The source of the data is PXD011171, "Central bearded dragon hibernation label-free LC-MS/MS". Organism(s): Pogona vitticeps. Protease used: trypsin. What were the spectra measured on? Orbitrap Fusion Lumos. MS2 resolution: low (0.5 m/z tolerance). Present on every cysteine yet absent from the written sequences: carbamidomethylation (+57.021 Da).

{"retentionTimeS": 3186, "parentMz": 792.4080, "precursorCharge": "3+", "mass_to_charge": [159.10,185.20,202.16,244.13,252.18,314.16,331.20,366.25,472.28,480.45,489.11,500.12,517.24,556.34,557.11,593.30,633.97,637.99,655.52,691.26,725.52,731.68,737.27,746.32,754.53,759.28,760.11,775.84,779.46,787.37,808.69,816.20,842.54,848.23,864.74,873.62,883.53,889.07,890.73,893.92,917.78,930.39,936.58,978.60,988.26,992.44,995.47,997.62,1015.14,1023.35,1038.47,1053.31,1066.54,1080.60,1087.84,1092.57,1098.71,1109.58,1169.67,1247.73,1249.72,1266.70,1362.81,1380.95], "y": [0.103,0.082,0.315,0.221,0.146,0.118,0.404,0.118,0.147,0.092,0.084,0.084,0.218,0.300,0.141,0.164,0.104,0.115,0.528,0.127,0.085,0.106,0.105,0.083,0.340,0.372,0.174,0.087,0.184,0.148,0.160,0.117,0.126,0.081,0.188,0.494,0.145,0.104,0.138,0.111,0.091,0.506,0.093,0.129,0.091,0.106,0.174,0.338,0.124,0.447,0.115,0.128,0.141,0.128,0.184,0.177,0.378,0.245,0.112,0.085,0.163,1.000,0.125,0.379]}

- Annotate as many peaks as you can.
  159.10 is immonium W, 202.16 is b2, 244.13 is y2, 314.16 is b3-NH3, 331.20 is b3, 517.24 is b4, 556.34 is y5, 633.97 is y12++, 655.52 is y6, 691.26 is y13++, 725.52 is y19+++, 754.53 is y7, 759.28 is y14++, 816.20 is y15++, 873.62 is y16++, 883.53 is y8, 930.39 is y17++, 995.47 is b8, 997.62 is y9, 1023.35 is y18++, 1066.54 is b19++, 1087.84 is y19++, 1092.57 is b9-NH3, 1098.71 is y10, 1109.58 is b9, 1169.67 is y11, 1266.70 is y12, 1362.81 is y13-H2O, 1380.95 is y13

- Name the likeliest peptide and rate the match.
  SNEWIDIHNPATNEVVGRVPK
Confidence: confident, 99%

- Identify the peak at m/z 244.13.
  m/z 244.13 is identified as y2, representing the last 2 residues (PK), charge 1+.